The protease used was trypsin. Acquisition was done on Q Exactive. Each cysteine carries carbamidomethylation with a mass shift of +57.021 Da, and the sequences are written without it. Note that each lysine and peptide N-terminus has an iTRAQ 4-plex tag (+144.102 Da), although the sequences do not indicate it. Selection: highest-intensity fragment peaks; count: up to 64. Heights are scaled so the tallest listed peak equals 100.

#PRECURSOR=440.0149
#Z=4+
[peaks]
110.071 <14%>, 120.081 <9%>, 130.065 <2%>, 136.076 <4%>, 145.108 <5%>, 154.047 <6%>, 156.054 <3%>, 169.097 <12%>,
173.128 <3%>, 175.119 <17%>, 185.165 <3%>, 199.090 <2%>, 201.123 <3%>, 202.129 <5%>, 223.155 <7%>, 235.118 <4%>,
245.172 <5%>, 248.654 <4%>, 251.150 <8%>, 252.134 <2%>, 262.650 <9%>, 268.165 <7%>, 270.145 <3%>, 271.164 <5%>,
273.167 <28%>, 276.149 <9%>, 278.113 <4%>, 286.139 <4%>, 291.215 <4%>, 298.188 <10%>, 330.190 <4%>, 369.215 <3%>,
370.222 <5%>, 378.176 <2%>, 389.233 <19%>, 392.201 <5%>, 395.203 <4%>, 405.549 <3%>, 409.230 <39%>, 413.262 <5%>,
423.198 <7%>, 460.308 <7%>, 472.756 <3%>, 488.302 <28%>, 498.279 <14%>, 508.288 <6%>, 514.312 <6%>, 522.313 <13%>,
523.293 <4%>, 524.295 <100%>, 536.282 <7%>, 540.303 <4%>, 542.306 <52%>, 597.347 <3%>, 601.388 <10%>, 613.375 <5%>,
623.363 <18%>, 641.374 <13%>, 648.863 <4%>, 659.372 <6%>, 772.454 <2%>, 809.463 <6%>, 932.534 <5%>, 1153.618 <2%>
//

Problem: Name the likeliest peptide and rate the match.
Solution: MLVLVLGDLHIPHR
Posterior probability: 99%
Other candidates: none close

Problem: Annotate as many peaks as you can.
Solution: y1 +R = 175.119 | y3 +PH = 409.230 | y4 +I = 522.313 | y5 +H = 659.372 | y5++ = 330.190 | y6 +L = 772.454 | y8++ +GD = 472.756 | b1 +M = 276.149 | b2 +L = 389.233 | b3 +V = 488.302 | b4 +L = 601.388 | y3-NH3 = 392.201 | a3 = 460.308 | internal-LGD = 286.139 | internal-GDLH = 423.198 | immonium H = 110.071 | intact tag = 145.108

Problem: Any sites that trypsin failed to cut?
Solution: None present.

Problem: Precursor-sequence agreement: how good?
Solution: That is an error of +0.1 ppm, since the calculated m/z is 440.0149.

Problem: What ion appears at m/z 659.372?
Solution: Peak at m/z 659.372, assigned y5: the last 5 residues (HIPHR), charge 1+.